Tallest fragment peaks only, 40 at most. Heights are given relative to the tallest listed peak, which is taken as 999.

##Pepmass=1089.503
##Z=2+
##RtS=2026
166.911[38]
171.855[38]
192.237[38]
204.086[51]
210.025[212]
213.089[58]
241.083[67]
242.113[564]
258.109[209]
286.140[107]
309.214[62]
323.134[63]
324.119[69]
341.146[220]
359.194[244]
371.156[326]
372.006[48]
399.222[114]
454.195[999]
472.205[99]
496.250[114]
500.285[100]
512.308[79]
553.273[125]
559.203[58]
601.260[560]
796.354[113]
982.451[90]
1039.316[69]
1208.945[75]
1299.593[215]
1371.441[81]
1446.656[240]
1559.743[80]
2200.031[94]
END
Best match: [Acetyl]-AQETFLFTSESVNEGHPDK
Estimated confidence: secure
Modified residues: acetylation on the N-terminus | Chemical formula: C95H140N24O35 | Share of listed intensity explained: 71% | Bonds covered: 11 of 18
Peaks accounted for:
ion	m/z
b(4)-H2O	454.20
b(2)	242.11
b(5)-H2O	601.26
b(3)	371.16
y(3)	359.19
y(13)	1446.66
y(12)	1299.59
internal QE	258.11
y(5)	553.27
y(4)	496.25
y(7)	796.35
b(4)	472.21
y(9)	982.45
y(14)	1559.74
internal PD	213.09

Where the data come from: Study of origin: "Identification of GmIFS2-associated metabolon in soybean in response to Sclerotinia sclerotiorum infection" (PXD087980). The material is from Glycine max. The sample: strain: Williams 82; material: stem; genotype: GmIFS2-YFP transgenic; treatment: Sclerotinia sclerotiorum infection; extract: anti-GFP co-immunoprecipitation. Protein digestion was performed with trypsin. The experiment used Q Exactive as its mass spectrometer.